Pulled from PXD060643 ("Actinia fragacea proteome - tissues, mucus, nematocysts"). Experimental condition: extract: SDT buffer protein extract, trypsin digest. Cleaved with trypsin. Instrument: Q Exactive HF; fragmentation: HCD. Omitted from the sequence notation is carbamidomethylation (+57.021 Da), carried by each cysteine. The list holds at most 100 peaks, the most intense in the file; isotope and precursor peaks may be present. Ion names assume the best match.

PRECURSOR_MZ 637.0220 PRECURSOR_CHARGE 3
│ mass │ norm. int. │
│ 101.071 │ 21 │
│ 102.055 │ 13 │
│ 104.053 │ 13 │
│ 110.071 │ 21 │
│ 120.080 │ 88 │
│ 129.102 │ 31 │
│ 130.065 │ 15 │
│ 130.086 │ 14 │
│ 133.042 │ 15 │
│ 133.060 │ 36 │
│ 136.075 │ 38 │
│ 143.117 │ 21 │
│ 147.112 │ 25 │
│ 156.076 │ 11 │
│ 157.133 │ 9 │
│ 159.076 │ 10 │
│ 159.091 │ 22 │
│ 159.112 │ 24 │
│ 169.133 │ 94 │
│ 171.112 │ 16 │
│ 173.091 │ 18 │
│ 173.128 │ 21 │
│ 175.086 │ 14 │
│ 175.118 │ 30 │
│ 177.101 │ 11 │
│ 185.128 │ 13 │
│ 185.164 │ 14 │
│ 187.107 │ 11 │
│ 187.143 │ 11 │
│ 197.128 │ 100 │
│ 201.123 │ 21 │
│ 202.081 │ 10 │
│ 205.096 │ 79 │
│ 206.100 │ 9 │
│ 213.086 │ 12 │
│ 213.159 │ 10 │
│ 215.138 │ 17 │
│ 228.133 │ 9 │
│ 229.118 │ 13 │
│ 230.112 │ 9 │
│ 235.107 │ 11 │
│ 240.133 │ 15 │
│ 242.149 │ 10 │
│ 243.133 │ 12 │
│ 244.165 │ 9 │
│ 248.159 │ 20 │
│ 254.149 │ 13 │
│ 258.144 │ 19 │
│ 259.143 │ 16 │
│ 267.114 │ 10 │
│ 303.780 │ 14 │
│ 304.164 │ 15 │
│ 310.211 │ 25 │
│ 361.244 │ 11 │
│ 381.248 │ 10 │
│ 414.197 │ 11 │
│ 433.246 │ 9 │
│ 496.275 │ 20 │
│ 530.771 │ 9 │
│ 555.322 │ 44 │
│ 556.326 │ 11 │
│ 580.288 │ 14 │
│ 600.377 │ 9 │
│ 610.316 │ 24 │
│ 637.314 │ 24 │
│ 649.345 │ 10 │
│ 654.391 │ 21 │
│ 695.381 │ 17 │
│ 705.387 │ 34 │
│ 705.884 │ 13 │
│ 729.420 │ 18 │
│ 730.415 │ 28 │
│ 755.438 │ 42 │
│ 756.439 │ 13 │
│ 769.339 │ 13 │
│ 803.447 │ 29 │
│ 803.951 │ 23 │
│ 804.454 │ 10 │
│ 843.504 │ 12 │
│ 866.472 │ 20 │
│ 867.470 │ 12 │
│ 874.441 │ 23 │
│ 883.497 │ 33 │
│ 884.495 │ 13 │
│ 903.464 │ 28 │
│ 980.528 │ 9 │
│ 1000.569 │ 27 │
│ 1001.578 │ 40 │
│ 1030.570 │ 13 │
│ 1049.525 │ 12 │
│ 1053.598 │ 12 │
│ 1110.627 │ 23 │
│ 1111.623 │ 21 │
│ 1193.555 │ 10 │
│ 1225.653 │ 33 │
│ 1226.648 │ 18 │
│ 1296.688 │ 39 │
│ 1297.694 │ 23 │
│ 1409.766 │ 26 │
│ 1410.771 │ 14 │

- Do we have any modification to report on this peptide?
  No modification to report.

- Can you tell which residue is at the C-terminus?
  The residue is lysine (K).

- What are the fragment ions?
  Imm-F (120.080); b2 (205.096); y5 (555.322); y7 (755.438); y13 (1296.688); y14++ (705.387); y8 (883.497); y12 (1225.653); y1-H2O (129.102); y16++ (803.447); y14 (1409.766); y1 (147.112); internal PVI (310.211); y11 (1110.627); y13 isotope (1297.694); y16++ isotope (803.951); y11 isotope (1111.623); Imm-H (110.071); Imm-Q (101.071); y6 (654.391); y8-NH3 (866.472); y2 (248.159); internal PVIAD (496.275); internal TVG (258.144); y12 isotope (1226.648); b3 (304.164); internal TVG-H2O (240.133); y1-NH3 (130.086); y14 isotope (1410.771); y8 isotope (884.495); internal GVP (254.149); y14++ isotope (705.884); y7 isotope (756.439); y8-NH3 isotope (867.470); y10 (1053.598); a2 (177.101); y3 (361.244); y5 isotope (556.326); internal PVIA (381.248); y16++ 2nd isotope (804.454); y8-H2O++ (433.246); internal GGI (228.133); b2 isotope (206.100)

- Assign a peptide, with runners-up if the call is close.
  FGVPVIADGGIQTVGHITK, 99%

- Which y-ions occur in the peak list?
  y1, y2, y3, y5, y6, y7, y8, y10, y11, y12, y13, y14 and y16.

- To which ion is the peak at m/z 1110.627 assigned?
  The ion y11 gives the peak at m/z 1110.627; it corresponds to the last 11 residues (GGIQTVGHITK), charge 1+.

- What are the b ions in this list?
  b2 and b3.